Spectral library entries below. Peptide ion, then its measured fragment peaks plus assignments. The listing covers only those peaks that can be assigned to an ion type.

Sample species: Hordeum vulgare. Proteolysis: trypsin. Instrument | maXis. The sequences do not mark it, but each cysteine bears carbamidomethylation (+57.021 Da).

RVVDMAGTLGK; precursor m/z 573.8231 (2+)
317.219/0.583 y_3
355.242/0.312 b_3
418.275/0.309 y_4
453.250/0.272 b_4-NH3
470.275/1.000 b_4
475.295/0.477 y_5
601.316/0.324 b_5
701.382/0.170 a_7
729.377/0.422 b_7
802.429/0.199 a_8
812.414/0.227 b_8-H2O
830.429/0.471 b_8
915.509/0.486 a_9
943.510/0.187 b_9
Match confidence: 0.99

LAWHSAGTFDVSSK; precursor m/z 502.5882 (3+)
321.179/0.868 y_3
353.161/0.165 int. HSAG
393.169/0.124 int. WHS-H2O
395.185/0.476 int. AWH
402.239/0.093 y_4-H2O
411.177/0.151 int. WHS
420.249/0.828 y_4
421.174/0.129 int. GTFD
482.219/0.252 int. AWHS
508.272/0.134 b_4
535.277/1.000 y_5
559.272/0.128 y_11-H2O++
568.275/0.123 y_11++
682.343/0.536 y_6
723.361/0.227 b_7
806.400/0.150 b_8-H2O
911.454/0.133 y_9
998.483/0.303 y_10
Match confidence: 0.99